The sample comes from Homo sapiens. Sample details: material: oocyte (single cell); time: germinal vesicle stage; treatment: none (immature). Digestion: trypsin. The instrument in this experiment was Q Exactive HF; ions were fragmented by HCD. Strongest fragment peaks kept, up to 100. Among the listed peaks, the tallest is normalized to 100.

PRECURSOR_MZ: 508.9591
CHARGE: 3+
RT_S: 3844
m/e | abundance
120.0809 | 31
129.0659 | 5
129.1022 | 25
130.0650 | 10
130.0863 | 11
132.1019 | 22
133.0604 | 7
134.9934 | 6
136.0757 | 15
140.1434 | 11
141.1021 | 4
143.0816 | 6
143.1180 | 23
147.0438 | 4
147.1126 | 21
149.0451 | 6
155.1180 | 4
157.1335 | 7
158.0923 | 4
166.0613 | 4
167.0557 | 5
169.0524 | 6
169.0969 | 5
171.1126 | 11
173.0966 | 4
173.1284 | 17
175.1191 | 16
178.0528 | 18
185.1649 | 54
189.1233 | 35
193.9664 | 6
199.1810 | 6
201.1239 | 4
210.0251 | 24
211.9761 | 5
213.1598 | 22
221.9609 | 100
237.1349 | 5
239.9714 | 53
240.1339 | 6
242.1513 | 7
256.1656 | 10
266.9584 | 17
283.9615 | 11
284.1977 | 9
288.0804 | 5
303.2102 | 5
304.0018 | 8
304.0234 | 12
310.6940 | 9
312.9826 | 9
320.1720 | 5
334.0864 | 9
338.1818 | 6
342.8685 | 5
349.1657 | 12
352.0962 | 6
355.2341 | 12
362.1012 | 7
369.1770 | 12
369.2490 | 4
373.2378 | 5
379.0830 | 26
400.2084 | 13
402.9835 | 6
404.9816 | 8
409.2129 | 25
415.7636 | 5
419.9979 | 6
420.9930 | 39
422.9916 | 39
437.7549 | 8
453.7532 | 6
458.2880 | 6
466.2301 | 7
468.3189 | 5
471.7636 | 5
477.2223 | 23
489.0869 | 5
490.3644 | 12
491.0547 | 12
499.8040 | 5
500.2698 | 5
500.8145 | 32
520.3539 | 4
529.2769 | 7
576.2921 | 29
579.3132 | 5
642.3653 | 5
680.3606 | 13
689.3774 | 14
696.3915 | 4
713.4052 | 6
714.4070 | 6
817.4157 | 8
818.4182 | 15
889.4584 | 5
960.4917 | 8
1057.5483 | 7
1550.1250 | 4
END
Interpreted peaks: y1-NH3 at 158.0923, y1 at 175.1191, a2 at 185.1649, b2 at 213.1598, b3 at 284.1977, y3 at 349.1657, b4 at 355.2341, b5 at 468.3189, y4 at 477.2223, y10(2+) at 529.2769, y5 at 576.2921, y6 at 689.3774, y14(2+) at 713.4052, y7 at 818.4182, y8 at 889.4584, y9 at 960.4917, y10 at 1057.5483
Top candidate: VLAALPAAELVQACR
Probability: 0.99
Chemical formula: C67H117N19O19S | Theoretical neutral mass: 1523.8494 Da | Error: +4.0 ppm | Matched intensity: 20%